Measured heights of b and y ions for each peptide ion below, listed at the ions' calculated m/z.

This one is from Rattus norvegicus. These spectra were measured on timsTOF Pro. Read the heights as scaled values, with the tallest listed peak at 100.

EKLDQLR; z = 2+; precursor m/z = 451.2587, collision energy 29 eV
288.203 33 y_2
371.229 37 b_3
416.262 24 y_3
531.289 49 y_4
614.314 55 b_5
644.373 100 y_5
772.468 24 y_6

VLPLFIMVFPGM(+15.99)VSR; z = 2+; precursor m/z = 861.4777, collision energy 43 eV
565.276 76 y_5
662.329 29 y_6
683.449 100 b_6
809.397 67 y_7
814.490 94 b_7
908.466 45 y_8
913.558 67 b_8
1039.506 24 y_9
1060.626 52 b_9
1152.590 26 y_10

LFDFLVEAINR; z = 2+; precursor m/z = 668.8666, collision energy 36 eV
376.187 22 b_3
473.283 58 y_4
602.326 100 y_5
636.339 54 b_5
701.394 62 y_6
814.478 66 y_7
1076.573 62 y_9

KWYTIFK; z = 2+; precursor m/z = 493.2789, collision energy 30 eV
294.181 86 y_2
407.265 63 y_3
508.313 59 y_4
579.293 40 b_4
671.376 100 y_5
839.445 37 b_6
857.456 53 y_6

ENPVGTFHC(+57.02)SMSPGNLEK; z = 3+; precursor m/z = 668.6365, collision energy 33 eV
244.093 62 b_2
329.182 69 y_6^2+
341.146 100 b_3
372.698 64 y_7^2+
503.282 40 y_4
560.304 61 y_5
565.240 48 b_10^2+
630.279 51 y_11^2+
657.357 34 y_6
744.389 26 y_7
754.337 43 y_13^2+
782.848 93 y_14^2+
832.382 66 y_15^2+
875.429 31 y_8
880.908 95 y_16^2+
882.410 79 b_8
962.461 36 y_9
1122.492 48 y_10
1129.473 44 b_10
1259.551 34 y_11